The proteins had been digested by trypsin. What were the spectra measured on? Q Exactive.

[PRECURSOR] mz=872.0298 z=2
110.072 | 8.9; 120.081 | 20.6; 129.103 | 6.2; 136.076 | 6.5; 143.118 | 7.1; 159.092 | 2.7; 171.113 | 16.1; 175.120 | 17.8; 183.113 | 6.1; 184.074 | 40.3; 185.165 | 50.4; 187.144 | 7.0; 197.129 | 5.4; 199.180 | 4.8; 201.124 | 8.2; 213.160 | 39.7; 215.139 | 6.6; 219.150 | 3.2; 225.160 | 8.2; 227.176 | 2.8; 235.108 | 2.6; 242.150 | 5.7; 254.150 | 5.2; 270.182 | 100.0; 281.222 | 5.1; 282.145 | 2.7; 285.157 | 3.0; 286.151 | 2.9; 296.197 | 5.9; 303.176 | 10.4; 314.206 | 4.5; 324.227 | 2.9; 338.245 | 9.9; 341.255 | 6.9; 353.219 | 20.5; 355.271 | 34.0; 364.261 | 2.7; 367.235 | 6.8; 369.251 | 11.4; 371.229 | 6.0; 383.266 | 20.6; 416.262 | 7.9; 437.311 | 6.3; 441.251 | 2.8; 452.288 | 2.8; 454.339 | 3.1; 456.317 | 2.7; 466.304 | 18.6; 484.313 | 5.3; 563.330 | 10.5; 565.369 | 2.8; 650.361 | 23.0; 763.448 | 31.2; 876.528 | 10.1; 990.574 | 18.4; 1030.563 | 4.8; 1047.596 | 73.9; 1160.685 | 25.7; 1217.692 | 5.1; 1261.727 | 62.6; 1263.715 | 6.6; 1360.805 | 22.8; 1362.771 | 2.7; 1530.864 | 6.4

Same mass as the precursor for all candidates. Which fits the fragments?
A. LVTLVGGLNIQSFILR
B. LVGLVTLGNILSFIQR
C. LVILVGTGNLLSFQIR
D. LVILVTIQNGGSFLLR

Choice B (LVGLVTLGNILSFIQR). Ion matches (b and y): 8 for A, 15 for B, 9 for C and 2 for D.

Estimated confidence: 99%
Peak identities: immonium F at 120.081, internal GL-CO at 143.118, internal GL at 171.113, y1 at 175.120, internal VT-H2O at 183.113, a2 at 185.165, internal TL-CO at 187.144, internal TL-H2O at 197.129, internal IL-CO at 199.180, internal VT at 201.124, b2 at 213.160, internal TL at 215.139, internal IL at 227.176, internal SF at 235.108, internal IQ at 242.150, b3 at 270.182, internal LGN at 285.157, y2-NH3 at 286.151, internal LVT-H2O at 296.197, y2 at 303.176, internal LVT at 314.206, a4 at 355.271, internal VGLV at 369.251, internal GLVT at 371.229, b4 at 383.266, y3 at 416.262, y4 at 563.330, b6-H2O at 565.369, y5 at 650.361, y6 at 763.448, y7 at 876.528, y8 at 990.574, y9-NH3 at 1030.563, y9 at 1047.596, y10 at 1160.685, y11 at 1261.727, y12 at 1360.805